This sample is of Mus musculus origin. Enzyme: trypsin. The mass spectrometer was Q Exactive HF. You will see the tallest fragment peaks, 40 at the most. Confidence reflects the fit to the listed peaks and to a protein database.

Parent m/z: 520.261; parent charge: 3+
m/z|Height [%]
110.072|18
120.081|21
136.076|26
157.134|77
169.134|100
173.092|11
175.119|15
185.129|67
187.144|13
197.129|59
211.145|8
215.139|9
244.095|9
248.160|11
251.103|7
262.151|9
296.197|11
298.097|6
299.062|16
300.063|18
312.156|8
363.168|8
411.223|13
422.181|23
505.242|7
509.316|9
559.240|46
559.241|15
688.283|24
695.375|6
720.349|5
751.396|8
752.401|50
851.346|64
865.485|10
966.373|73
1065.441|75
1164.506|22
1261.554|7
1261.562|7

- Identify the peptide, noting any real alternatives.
  ALLPVVDYEHC(+57.02)SR - 99%

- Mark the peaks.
    175.119 y1
  262.151 y2
  422.181 y3
  559.240 y4
  688.283 y5
  851.346 y6
  966.373 y7
  1065.441 y8
  1164.506 y9
  1261.562 y10
  185.129 b2
  157.134 a2
  169.134 int(PV-CO)
  197.129 int(PV)
  211.145 int(LP)
  296.197 int(PVV)
  298.097 int(HC(+57.02))
  411.223 int(PVVD)
  110.072 imm. H
  136.076 imm. Y

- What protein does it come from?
  Chymotrypsin-like elastase family member 3B (Cela3b, Q9CQ52), residues 177 to 189; the same sequence is also encoded elsewhere (other genes: 1).

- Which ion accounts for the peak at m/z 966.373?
  The peak at m/z 966.373 is assigned to y7, which represents the last 7 residues (DYEHCSR), charge 1+.

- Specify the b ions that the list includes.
  b2.